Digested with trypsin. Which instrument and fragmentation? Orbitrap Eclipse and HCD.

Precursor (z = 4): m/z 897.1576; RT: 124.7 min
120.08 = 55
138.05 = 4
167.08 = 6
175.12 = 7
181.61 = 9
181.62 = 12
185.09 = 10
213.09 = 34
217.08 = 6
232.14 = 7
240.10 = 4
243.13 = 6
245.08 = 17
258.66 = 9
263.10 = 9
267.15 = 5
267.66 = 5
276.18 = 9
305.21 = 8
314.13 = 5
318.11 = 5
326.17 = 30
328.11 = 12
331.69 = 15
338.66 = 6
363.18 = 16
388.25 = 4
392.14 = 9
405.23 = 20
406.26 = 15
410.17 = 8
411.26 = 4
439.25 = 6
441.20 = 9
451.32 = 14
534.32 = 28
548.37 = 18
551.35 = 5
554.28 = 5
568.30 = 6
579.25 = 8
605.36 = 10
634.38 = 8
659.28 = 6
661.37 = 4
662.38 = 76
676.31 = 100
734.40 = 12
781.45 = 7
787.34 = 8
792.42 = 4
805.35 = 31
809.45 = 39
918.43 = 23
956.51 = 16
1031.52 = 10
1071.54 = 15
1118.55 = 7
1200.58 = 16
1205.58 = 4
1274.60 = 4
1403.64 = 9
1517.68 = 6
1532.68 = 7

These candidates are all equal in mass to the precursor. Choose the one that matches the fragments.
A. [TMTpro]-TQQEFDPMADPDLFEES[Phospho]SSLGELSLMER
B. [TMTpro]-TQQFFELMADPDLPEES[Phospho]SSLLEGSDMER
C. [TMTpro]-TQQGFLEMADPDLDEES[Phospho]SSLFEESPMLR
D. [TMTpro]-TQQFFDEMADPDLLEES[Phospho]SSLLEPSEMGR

D: [TMTpro]-TQQFFDEMADPDLLEES[Phospho]SSLLEPSEMGR. The b and y ions that match come to 5 for A, 6 for B, 4 for C and 19 for D.

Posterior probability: 0.90
Runners-up: [TMTpro]-TQQFFDEMADPDLLEESS[Phospho]SLLEPSEMGR (0.10)
Fragment ions, assuming the first: 676.31 = y6; 662.38 = b3; 120.08 = immonium F; 809.45 = b4; 213.09 = internal DP; 805.35 = y7; 326.17 = internal PDL; 534.32 = b2; 918.43 = y8; 245.08 = internal DE; 1200.58 = b7; 956.51 = b5; 363.18 = y3; 406.26 = b1; 1071.54 = b6; 328.11 = internal DPD; 185.09 = internal PS; 1031.52 = y9; 1403.64 = y13-H3PO4; 263.10 = internal FD; 392.14 = internal FDE; 441.20 = internal DPDL; 579.25 = y5; 634.38 = a3; 410.17 = internal FFD; 787.34 = y7-H2O; 305.21 = intact tag; 1118.55 = y10; 175.12 = y1; 232.14 = y2; 781.45 = a4; 1532.68 = y14-H3PO4; 439.25 = internal PDLL; 217.08 = internal SE; 338.66 = y6²⁺; 1517.68 = b10; 167.08 = internal PS-H2O; 243.13 = internal LE; 659.28 = y6-NH3; 568.30 = internal PDLLE; 314.13 = internal EPS; 318.11 = internal MAD; 1274.60 = y12-H3PO4; 792.42 = b4-NH3; 1205.58 = y11